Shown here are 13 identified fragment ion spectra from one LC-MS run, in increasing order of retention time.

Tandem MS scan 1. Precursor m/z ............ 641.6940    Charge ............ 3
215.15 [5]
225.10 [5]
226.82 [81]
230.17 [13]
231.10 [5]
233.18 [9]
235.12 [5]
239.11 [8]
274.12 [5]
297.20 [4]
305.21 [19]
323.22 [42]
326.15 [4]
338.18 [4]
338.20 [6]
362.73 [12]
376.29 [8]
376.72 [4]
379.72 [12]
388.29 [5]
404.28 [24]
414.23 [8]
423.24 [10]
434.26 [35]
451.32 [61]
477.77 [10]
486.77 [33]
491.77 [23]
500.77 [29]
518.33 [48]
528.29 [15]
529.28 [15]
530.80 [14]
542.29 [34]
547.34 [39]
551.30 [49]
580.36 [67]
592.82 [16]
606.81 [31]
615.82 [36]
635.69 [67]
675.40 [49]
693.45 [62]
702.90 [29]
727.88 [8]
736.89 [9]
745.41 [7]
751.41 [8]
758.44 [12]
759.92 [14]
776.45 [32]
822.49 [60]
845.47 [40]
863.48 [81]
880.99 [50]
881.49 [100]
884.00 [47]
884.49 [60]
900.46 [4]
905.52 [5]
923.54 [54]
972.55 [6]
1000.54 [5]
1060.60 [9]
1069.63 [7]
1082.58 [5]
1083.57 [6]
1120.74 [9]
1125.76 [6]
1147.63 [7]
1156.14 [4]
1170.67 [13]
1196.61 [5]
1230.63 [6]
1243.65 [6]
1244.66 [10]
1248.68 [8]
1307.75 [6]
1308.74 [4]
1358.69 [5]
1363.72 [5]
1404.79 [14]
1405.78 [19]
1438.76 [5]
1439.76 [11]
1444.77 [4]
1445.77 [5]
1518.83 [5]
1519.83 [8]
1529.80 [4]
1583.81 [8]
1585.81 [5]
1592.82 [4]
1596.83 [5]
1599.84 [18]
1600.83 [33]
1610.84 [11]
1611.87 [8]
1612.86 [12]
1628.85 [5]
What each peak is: 451.32 = y1 +K(+304.21); 580.36 = y2 +E; 693.45 = y3 +L; 822.49 = y4 +E; 923.54 = y5 +T; 1060.60 = y6 +H; 530.80 = y6^2; 1147.63 = y7 +S; 1248.68 = y8 +T; 745.41 = y10^2 +LQ; 434.26 = b1 +(+304.21)-E; 547.34 = b2 +L; 675.40 = b3 +Q; 776.45 = b4 +T; 863.48 = b5 +S; 1000.54 = b6 +H; 500.77 = b6^2; 551.30 = b7^2 +T; 1230.63 = b8 +E; 615.82 = b8^2; 905.52 = y5-18; 758.44 = b4-18; 845.47 = b5-18; 491.77 = b6-18^2; 1083.57 = b7-18; 542.29 = b7-18^2; 606.81 = b8-18^2; 727.88 = b10-18^2; 635.69 = prec-18^3; 225.10 = internal SH; 231.10 = internal TE; 239.11 = internal HT; 326.15 = internal TSH; 305.21 = tag ion
Possible peptides:
#1 (+304.21)-ELQTSHTELEK(+304.21): almost certain, 99%
Mass error: -0.2 ppm; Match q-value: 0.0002; Organism: Bdellovibrio bacteriovorus; Observed mass: 1922.060 Da

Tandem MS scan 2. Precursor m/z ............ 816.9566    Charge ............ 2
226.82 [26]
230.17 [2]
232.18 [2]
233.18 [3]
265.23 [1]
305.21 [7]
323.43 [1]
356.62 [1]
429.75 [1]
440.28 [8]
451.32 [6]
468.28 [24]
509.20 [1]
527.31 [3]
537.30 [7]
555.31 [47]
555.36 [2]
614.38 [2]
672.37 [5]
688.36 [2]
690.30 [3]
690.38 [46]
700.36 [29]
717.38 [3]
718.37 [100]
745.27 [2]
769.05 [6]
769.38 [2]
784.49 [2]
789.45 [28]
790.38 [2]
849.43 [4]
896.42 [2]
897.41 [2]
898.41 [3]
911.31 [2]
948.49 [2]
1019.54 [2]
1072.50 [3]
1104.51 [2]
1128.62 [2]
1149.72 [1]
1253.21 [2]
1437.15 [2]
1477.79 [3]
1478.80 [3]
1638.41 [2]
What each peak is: 451.32 = y1 +K(+304.21); 614.38 = y2 +Y; 784.49 = y4 +VA; 1128.62 = y8; 849.43 = b6; 948.49 = b7 +V; 1019.54 = b8 +A; 305.21 = tag ion
Possible peptides:
#1 (+304.21)-AESAADVAYK(+304.21): highly likely, 90%
Mass error: -1.8 ppm; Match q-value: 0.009; Organism: Bdellovibrio bacteriovorus; Observed mass: 1631.899 Da

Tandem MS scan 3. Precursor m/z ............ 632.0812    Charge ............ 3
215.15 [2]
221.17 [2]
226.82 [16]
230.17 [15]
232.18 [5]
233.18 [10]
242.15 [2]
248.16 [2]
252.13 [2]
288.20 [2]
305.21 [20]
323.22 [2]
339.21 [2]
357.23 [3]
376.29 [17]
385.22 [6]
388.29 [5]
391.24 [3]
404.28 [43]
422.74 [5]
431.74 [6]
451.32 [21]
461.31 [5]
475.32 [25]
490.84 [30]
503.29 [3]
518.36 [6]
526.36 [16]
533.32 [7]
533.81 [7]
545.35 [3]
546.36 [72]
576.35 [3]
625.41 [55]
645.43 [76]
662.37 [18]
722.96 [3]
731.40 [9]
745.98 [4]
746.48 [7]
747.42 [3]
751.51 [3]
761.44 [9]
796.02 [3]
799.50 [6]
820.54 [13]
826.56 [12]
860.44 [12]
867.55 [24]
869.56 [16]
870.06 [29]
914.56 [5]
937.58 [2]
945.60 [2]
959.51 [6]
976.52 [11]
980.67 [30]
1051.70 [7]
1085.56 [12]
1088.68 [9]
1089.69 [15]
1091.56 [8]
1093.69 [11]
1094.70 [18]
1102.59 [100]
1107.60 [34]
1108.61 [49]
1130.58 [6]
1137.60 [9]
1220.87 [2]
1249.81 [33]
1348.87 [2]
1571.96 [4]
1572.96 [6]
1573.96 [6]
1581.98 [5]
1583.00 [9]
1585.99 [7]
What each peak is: 451.32 = y1 +K(+304.21); 980.67 = y3 +PK(+304.21); 490.84 = y3^2; 1051.70 = y4 +A; 526.36 = y4^2; 1249.81 = y6 +PT; 625.41 = y6^2; 1348.87 = y7 +V; 745.98 = y9^2 +AA; 404.28 = b1 +(+304.21)-V; 475.32 = b2 +A; 546.36 = b3 +A; 645.43 = b4 +V; 914.56 = b7 +PTA; 376.29 = a1; 518.36 = a3; 242.15 = internal AAV; 799.50 = internal PTAPK(+304.21); 305.21 = tag ion; 746.48 = y9^2+i
Possible peptides:
#1 (+304.21)-VAAVPTAPK(+304.21)K(+304.21): almost certain, 99%
Mass error: -0.8 ppm; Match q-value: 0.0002; Organism: Bdellovibrio bacteriovorus; Observed mass: 1893.222 Da

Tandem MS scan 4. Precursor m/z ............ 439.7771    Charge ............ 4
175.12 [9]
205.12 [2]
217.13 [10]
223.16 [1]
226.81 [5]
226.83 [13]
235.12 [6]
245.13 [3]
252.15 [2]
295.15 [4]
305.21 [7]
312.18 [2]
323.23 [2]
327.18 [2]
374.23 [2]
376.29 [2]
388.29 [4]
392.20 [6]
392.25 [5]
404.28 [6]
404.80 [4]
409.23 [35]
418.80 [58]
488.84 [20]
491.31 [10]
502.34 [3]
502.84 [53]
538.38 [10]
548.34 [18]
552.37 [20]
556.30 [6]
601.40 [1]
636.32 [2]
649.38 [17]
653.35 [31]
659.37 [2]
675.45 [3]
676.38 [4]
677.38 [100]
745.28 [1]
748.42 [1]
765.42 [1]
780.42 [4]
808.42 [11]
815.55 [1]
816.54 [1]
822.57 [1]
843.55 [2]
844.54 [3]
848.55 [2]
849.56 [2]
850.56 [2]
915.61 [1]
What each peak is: 175.12 = y1 +R; 312.18 = y2 +H; 409.23 = y3 +P; 205.12 = y3^2; 556.30 = y4 +F; 653.35 = y5 +P; 327.18 = y5^2; 404.28 = b1 +(+304.21)-V; 418.80 = b2^2 +K(+304.21); 502.84 = b4^2 +PA; 552.37 = b5^2 +V; 295.15 = y2-17; 392.20 = y3-17; 636.32 = y5-17; 376.29 = a1; 217.13 = internal PF-28; 235.12 = internal PH; 245.13 = internal PF; 601.40 = internal K(+304.21)PA; 305.21 = tag ion
Possible peptides:
#1 (+304.21)-VK(+304.21)PAVPFPHR: almost certain, 99%
Mass error: -0.7 ppm; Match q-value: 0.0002; Organism: Bdellovibrio bacteriovorus; Observed mass: 1755.079 Da

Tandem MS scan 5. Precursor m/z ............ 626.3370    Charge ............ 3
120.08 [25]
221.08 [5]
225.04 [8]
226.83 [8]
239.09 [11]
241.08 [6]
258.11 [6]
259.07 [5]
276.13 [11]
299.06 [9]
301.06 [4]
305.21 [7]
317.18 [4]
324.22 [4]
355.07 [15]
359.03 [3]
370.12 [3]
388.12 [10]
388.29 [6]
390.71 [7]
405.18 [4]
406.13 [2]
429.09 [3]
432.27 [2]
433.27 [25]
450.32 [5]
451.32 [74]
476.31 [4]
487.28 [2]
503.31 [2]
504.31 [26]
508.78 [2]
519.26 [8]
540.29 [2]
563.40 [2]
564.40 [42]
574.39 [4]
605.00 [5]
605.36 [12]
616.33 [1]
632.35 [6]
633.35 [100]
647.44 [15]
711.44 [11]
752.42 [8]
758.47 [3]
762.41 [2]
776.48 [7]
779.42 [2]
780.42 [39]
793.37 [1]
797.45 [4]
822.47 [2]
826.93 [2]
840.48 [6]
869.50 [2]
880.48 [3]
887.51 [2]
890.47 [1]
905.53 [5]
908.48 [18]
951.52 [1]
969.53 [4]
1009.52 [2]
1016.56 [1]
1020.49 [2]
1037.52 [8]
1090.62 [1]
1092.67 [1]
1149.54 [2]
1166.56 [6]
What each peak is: 451.32 = y1 +K(+304.21); 564.40 = y2 +L; 711.44 = y3 +M(+15.99); 840.48 = y4 +E; 969.53 = y5 +E; 433.27 = b1 +(+304.21)-Q; 504.31 = b2 +A; 633.35 = b3 +E; 780.42 = b4 +F; 908.48 = b5 +Q; 1037.52 = b6 +E; 1166.56 = b7 +E; 647.44 = y3-64; 776.48 = y4-64; 822.47 = y4-18; 905.53 = y5-64; 951.52 = y5-18; 540.29 = y6-18^2; 487.28 = b2-17; 616.33 = b3-17; 762.41 = b4-18; 890.47 = b5-18; 1020.49 = b6-17; 1149.54 = b7-17; 476.31 = a2; 605.36 = a3; 752.42 = a4; 880.48 = a5; 1009.52 = a6; 605.00 = prec-64^3; 258.11 = internal QE; 276.13 = internal FQ; 388.12 = internal EEM(+15.99)-18; 405.18 = internal EFQ; 406.13 = internal EEM(+15.99); 120.08 = Imm-F; 305.21 = tag ion
Possible peptides:
#1 (+304.21)-QAEFQEEM(+15.99)LK(+304.21): almost certain, 99%
Mass error: -0.3 ppm; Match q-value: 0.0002; Organism: Bdellovibrio bacteriovorus; Observed mass: 1875.989 Da

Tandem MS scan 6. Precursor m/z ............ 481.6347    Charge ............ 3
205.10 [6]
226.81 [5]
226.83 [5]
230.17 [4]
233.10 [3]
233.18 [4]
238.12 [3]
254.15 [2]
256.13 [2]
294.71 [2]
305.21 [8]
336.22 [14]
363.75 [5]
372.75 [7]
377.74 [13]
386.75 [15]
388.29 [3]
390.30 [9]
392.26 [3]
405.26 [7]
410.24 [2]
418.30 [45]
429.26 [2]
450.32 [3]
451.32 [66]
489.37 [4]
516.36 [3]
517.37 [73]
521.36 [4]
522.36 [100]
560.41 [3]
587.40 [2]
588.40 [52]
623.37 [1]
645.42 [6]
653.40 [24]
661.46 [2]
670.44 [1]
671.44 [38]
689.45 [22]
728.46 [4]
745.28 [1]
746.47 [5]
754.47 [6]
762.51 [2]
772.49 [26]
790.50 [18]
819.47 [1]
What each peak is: 451.32 = y1 +K(+304.21); 522.36 = y2 +A; 653.40 = y3 +M; 418.30 = b1 +(+304.21)-L; 517.37 = b2 +V; 588.40 = b3 +A; 689.45 = b4 +T; 790.50 = b5 +T; 671.44 = b4-18; 772.49 = b5-18; 390.30 = a1; 489.37 = a2; 560.41 = a3; 661.46 = a4; 762.51 = a5; 205.10 = internal TM-28; 233.10 = internal TM; 305.21 = tag ion
Possible peptides:
#1 (+304.21)-LVATTMAK(+304.21): almost certain, 99%
Mass error: -0.1 ppm; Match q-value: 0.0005; Organism: Bdellovibrio bacteriovorus; Observed mass: 1441.882 Da

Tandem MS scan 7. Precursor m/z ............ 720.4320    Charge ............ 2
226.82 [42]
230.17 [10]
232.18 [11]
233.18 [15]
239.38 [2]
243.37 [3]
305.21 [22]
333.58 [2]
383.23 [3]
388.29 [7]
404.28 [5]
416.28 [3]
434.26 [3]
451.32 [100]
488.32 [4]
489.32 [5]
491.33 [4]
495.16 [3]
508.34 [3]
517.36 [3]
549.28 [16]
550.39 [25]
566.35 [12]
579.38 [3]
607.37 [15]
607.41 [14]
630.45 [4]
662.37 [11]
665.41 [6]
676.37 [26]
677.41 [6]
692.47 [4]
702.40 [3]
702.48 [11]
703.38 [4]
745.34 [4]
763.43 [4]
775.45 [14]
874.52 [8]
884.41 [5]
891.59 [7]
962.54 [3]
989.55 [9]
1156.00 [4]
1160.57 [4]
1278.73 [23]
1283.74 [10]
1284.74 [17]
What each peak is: 451.32 = y1 +K(+304.21); 566.35 = y2 +D; 665.41 = y3 +V; 891.59 = y5 +LL; 434.26 = b1 +(+304.21)-E; 549.28 = b2 +D; 662.37 = b3 +L; 775.45 = b4 +L; 874.52 = b5 +V; 989.55 = b6 +D; 305.21 = tag ion
Possible peptides:
#1 (+304.21)-EDLLVDK(+304.21): almost certain, 99%
Mass error: -2.4 ppm; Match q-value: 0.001; Organism: Bdellovibrio bacteriovorus; Observed mass: 1438.849 Da

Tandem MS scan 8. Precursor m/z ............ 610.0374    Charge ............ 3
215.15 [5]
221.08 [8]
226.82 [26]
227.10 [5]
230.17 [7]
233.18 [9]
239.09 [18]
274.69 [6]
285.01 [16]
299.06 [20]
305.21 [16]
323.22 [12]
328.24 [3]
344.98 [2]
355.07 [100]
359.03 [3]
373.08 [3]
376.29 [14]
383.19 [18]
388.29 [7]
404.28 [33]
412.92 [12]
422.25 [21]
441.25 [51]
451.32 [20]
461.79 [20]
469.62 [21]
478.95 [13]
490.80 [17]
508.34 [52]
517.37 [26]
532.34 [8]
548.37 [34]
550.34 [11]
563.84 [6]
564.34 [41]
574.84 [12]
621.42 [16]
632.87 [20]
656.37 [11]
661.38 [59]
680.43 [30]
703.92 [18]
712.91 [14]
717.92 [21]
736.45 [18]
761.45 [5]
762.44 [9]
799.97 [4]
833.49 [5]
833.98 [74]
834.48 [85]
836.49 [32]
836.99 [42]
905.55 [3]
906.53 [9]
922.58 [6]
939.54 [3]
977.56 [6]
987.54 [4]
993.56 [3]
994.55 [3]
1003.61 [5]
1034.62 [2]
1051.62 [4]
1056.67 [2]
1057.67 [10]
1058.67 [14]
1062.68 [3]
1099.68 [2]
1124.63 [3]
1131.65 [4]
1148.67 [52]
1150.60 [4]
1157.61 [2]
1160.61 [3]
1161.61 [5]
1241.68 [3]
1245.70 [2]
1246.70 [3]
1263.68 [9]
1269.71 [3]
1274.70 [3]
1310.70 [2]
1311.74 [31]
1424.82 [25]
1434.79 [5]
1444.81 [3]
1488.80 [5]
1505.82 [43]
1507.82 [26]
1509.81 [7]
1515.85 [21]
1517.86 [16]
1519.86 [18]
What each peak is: 451.32 = y1 +K(+304.21); 548.37 = y2 +P; 274.69 = y2^2; 922.58 = y5 +AFR; 461.79 = y5^2; 1051.62 = y6 +E; 1148.67 = y7 +P; 574.84 = y7^2; 1311.74 = y8 +Y; 656.37 = y8^2; 1424.82 = y9 +I; 712.91 = y9^2; 404.28 = b1 +(+304.21)-V; 517.37 = b2 +I; 680.43 = b3 +Y; 906.53 = b5 +PE; 977.56 = b6 +A; 1124.63 = b7 +F; 905.55 = y5-17; 1131.65 = y7-17; 376.29 = a1; 305.21 = tag ion
Possible peptides:
#1 (+304.21)-VIYPEAFRPK(+304.21): almost certain, 99%
Mass error: -0.0 ppm; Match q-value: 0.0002; Organism: Bdellovibrio bacteriovorus; Observed mass: 1827.090 Da

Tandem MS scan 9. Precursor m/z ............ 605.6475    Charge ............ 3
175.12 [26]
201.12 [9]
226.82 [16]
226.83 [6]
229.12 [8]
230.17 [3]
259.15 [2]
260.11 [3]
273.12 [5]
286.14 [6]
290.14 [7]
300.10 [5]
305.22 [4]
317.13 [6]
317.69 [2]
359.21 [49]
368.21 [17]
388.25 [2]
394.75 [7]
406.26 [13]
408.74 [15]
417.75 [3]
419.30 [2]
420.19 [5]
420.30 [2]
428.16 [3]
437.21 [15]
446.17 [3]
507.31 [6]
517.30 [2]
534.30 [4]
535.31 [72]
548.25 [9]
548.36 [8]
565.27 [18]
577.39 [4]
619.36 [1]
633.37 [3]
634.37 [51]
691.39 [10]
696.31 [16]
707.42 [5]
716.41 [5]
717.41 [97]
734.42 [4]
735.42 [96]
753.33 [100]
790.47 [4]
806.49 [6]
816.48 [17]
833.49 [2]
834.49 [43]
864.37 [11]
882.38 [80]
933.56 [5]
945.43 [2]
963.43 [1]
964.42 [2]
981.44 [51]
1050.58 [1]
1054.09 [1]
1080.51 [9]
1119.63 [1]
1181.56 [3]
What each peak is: 175.12 = y1 +R; 290.14 = y2 +D; 437.21 = y3 +F; 565.27 = y4 +Q; 696.31 = y5 +M; 753.33 = y6 +G; 882.38 = y7 +E; 981.44 = y8 +V; 1080.51 = y9 +V; 1181.56 = y10 +T; 406.26 = b1 +(+304.21)-T; 535.31 = b2 +E; 634.37 = b3 +V; 735.42 = b4 +T; 834.49 = b5 +V; 933.56 = b6 +V; 273.12 = y2-17; 420.19 = y3-17; 548.25 = y4-17; 864.37 = y7-18; 963.43 = y8-18; 964.42 = y8-17; 517.30 = b2-18; 717.41 = b4-18; 816.48 = b5-18; 507.31 = a2; 707.42 = a4; 806.49 = a5; 201.12 = internal VT; 229.12 = internal EV; 260.11 = internal MQ; 286.14 = internal VEG; 317.13 = internal GMQ; 446.17 = internal EGMQ; 305.22 = tag ion
Possible peptides:
#1 (+304.21)-TEVTVVEGMQFDR: almost certain, 99%
Mass error: +0.1 ppm; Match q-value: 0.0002; Organism: Bdellovibrio bacteriovorus; Observed mass: 1813.921 Da

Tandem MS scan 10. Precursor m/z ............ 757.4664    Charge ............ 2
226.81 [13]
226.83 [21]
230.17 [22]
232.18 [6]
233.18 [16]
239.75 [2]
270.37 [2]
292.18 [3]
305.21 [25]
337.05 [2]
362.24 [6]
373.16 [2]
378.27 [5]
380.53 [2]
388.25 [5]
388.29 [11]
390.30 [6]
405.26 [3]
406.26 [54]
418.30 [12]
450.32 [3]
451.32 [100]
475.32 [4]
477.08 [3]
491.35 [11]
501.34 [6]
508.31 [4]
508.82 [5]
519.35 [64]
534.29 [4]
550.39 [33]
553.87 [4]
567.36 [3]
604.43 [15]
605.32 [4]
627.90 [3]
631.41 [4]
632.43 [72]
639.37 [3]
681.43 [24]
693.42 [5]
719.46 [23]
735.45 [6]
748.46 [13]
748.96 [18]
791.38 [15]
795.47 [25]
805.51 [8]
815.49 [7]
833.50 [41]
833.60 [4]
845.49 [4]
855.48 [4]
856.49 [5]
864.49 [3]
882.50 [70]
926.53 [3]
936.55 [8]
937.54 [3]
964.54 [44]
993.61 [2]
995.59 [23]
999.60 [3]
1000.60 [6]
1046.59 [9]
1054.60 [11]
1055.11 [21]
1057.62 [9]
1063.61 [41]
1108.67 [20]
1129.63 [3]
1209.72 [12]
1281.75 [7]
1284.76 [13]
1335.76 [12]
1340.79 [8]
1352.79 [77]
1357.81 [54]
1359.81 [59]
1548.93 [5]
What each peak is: 451.32 = y1 +K(+304.21); 550.39 = y2 +V; 681.43 = y3 +M; 795.47 = y4 +N; 882.50 = y5 +S; 995.59 = y6 +I; 1108.67 = y7 +L; 406.26 = b1 +(+304.21)-T; 519.35 = b2 +L; 632.43 = b3 +I; 719.46 = b4 +S; 833.50 = b5 +N; 964.54 = b6 +M; 1063.61 = b7 +V; 864.49 = y5-18; 501.34 = b2-18; 815.49 = b5-18; 1046.59 = b7-17; 378.27 = a1; 491.35 = a2; 604.43 = a3; 805.51 = a5; 936.55 = a6; 748.46 = prec-18^2; 748.96 = prec-17^2; 305.21 = tag ion
Possible peptides:
#1 (+304.21)-TLISNMVK(+304.21): almost certain, 99%
Mass error: -0.8 ppm; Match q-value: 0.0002; Organism: Bdellovibrio bacteriovorus; Observed mass: 1512.918 Da

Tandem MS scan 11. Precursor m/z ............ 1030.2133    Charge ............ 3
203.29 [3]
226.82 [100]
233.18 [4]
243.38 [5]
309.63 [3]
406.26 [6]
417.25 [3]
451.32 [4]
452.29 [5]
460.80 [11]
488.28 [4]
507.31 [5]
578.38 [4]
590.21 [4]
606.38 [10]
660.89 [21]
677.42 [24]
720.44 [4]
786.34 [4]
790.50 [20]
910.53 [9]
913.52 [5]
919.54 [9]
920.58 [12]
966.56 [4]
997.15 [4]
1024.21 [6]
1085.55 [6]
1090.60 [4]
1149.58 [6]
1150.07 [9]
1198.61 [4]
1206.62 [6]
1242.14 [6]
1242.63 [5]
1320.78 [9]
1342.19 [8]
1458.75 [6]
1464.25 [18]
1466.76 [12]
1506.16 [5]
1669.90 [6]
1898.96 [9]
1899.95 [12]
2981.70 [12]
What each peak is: 488.28 = y4; 920.58 = y5 +K(+304.21); 460.80 = y5^2; 1320.78 = y9; 660.89 = y9^2; 1669.90 = y12 +SFD; 1085.55 = y18^2; 1150.07 = y19^2 +E; 1206.62 = y20^2 +I; 1242.14 = y21^2 +A; 1342.19 = y23^2 +TV; 406.26 = b1 +(+304.21)-T; 507.31 = b2 +T; 606.38 = b3 +V; 677.42 = b4 +A; 790.50 = b5 +I; 919.54 = b6 +E; 1090.60 = b9 +GGG; 452.29 = y5-17^2; 578.38 = a3; 1024.21 = prec-18^3
Possible peptides:
#1 (+304.21)-TTVAIEGGGAEESFDATIDK(+304.21)EAIR: highly likely, 90%
Mass error: -1.3 ppm; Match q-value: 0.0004; Organism: Bdellovibrio bacteriovorus; Observed mass: 3087.618 Da

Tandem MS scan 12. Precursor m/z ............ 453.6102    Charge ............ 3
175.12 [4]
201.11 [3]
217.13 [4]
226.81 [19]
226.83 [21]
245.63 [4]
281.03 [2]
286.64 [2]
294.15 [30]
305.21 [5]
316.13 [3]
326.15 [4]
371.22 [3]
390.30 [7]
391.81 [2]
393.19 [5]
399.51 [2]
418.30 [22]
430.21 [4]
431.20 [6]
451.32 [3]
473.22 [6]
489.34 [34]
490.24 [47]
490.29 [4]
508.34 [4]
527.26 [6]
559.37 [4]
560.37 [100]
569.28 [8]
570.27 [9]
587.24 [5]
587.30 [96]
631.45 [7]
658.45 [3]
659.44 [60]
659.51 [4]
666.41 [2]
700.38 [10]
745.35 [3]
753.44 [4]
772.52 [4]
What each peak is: 175.12 = y1 +R; 393.19 = y3 +MS; 490.24 = y4 +P; 245.63 = y4^2; 587.30 = y5 +P; 294.15 = y5^2; 700.38 = y6 +I; 418.30 = b1 +(+304.21)-I; 489.34 = b2 +A; 560.37 = b3 +A; 659.44 = b4 +V; 772.52 = b5 +I; 473.22 = y4-17; 569.28 = y5-18; 570.27 = y5-17; 390.30 = a1; 631.45 = a4; 316.13 = internal PMS; 326.15 = internal PPM; 305.21 = tag ion
Possible peptides:
#1 (+304.21)-IAAVIPPMSR: almost certain, 99%
Mass error: +0.8 ppm; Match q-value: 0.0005; Observed mass: 1357.809 Da

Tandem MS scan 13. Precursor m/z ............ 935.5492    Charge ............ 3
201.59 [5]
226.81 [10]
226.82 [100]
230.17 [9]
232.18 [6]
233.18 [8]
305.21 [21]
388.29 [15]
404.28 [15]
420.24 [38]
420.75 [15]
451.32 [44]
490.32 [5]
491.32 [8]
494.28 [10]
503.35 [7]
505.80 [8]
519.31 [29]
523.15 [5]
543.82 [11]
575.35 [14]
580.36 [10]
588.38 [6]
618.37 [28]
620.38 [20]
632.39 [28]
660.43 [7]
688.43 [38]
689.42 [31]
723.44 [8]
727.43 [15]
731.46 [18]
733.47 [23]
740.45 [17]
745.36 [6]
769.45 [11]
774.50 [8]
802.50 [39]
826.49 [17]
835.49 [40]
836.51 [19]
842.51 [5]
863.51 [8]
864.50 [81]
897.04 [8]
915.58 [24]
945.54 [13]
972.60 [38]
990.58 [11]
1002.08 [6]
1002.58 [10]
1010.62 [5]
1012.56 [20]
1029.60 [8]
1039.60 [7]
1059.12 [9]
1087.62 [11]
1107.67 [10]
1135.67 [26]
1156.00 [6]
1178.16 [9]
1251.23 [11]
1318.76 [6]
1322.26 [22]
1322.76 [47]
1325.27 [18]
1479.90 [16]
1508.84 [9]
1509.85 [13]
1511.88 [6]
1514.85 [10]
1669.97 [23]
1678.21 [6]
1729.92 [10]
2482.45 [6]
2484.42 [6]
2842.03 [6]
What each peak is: 451.32 = y1 +K(+304.21); 580.36 = y2 +E; 727.43 = y3 +F; 826.49 = y4 +V; 1012.56 = y6 +GE; 1669.97 = y9 +PQK(+304.21); 835.49 = y9^2; 945.54 = y11^2 +GY; 1002.08 = y12^2 +L; 420.24 = b1 +(+304.21)-D; 519.31 = b2 +V; 632.39 = b3 +L; 689.42 = b4 +G; 802.50 = b5 +L; 915.58 = b6 +L; 972.60 = b7 +G; 1135.67 = b8 +Y; 897.04 = b11^2 +PQK(+304.21); 1039.60 = b14^2 +GEV; 491.32 = a2; 774.50 = a5; 1107.67 = a8; 305.21 = tag ion; 1002.58 = y12^2+i
Possible peptides:
#1 (+304.21)-DVLGLLGYPQK(+304.21)GEVFEK(+304.21): almost certain, 99%
Mass error: -1.7 ppm; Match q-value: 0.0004; Organism: Bdellovibrio bacteriovorus; Observed mass: 2803.626 Da
Likely also present: (+304.21)-GVNLPGVSIALPALAEK(+304.21)DK(+304.21), 3+, precursor 935.57. Ions: 575.35 = b3; 688.43 = b4; 842.51 = b6; 1479.90 = y8

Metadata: This sample is of Bdellovibrio bacteriovorus HD100 origin. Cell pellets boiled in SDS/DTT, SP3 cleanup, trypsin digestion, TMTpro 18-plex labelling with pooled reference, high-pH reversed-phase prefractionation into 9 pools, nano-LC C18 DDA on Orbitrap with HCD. Recorded for this sample: strain: HD100 and K-12 MG1655; material: cell pellet; genotype: wild type; medium: Ca/HEPES buffer. Proteolysis was carried out with trypsin. Source instrument: Orbitrap Fusion Lumos.